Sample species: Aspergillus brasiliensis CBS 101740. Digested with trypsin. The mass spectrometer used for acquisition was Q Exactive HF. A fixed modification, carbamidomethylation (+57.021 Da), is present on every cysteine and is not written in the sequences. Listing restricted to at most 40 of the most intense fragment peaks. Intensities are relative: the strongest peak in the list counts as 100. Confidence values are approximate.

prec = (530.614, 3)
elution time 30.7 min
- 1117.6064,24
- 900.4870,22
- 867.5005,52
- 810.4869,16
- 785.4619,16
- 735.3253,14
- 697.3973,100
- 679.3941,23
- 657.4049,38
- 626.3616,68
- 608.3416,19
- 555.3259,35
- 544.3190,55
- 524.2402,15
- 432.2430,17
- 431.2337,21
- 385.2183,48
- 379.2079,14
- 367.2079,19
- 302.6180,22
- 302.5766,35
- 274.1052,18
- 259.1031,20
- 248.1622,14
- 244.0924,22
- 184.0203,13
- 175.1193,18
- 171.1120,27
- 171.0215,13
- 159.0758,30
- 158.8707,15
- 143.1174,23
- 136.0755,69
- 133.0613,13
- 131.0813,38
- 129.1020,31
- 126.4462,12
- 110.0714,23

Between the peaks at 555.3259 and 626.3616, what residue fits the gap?
Spacing 71.0357 -> alanine (A), residue mass 71.0371.

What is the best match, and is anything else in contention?
IGNSTSYGLAAGIHTK
Probability: 0.99
Runners-up: none close

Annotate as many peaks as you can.
110.0714 is H immonium | 129.1020 is y1-H2O | 136.0755 is Y immonium | 143.1174 is a2 | 171.1120 is b2 | 248.1622 is y2 | 259.1031 is internal GNS | 367.2079 is y3-H2O | 379.2079 is internal AGIH | 385.2183 is y3 | 555.3259 is y5 | 608.3416 is y6-H2O | 626.3616 is y6 | 679.3941 is y7-H2O | 697.3973 is y7 | 810.4869 is y8 | 867.5005 is y9 | 1117.6064 is y11

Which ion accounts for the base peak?
m/z 697.3973 is identified as y7, representing the last 7 residues (AAGIHTK), charge 1+.

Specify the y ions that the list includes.
y2, y3, y5, y6, y7, y8, y9 and y11.